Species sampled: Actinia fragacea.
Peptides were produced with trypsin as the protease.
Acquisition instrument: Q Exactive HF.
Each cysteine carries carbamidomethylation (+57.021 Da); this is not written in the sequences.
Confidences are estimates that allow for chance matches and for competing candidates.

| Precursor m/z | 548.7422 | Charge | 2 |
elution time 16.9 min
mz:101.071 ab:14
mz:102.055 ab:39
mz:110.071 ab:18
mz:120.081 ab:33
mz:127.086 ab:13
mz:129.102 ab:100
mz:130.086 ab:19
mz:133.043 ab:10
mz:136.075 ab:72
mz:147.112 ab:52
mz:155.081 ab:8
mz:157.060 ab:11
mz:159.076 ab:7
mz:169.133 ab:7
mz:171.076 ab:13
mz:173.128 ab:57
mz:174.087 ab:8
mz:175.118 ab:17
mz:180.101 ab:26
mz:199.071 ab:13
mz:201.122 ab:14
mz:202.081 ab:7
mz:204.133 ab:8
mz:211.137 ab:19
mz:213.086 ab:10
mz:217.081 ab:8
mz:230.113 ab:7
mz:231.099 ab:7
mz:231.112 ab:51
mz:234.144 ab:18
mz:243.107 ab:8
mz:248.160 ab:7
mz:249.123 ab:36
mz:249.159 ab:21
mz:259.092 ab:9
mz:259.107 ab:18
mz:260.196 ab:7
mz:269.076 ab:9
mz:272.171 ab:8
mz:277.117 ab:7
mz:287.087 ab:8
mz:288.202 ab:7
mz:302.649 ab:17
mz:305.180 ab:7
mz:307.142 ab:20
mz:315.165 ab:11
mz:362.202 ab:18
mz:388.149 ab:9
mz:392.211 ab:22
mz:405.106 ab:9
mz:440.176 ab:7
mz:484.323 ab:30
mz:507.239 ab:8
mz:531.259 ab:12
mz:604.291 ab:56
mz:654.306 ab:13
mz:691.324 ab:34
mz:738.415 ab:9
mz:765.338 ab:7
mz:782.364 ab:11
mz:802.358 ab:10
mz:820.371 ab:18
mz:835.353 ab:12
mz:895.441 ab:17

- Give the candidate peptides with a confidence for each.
  EFESPDSASK
Match probability: 99%
Other possibilities: none in contention

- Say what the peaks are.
  102.055 is a(1) | 120.081 is immonium F | 129.102 is y(1)-18 | 130.086 is y(1)-17 | 147.112 is y(1) | 234.144 is y(2) | 249.123 is a(2) | 259.107 is b(2)-18 | 277.117 is b(2) | 302.649 is y(6)^2 | 305.180 is y(3) | 388.149 is b(3)-18 | 392.211 is y(4) | 507.239 is y(5) | 604.291 is y(6) | 691.324 is y(7) | 802.358 is y(8)-18 | 820.371 is y(8)

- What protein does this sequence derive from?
  Nucleolar protein 58 (LOC116295942, A0A6P8HWL4, Actinia tenebrosa), residues 31 to 40.

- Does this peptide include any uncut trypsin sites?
  Zero missed sites.

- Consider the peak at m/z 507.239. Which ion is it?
  m/z 507.239 is labelled y(5), which refers to the last 5 residues (DSASK), charge 1+.

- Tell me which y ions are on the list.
  y1, y2, y3, y4, y5, y6, y7 and y8.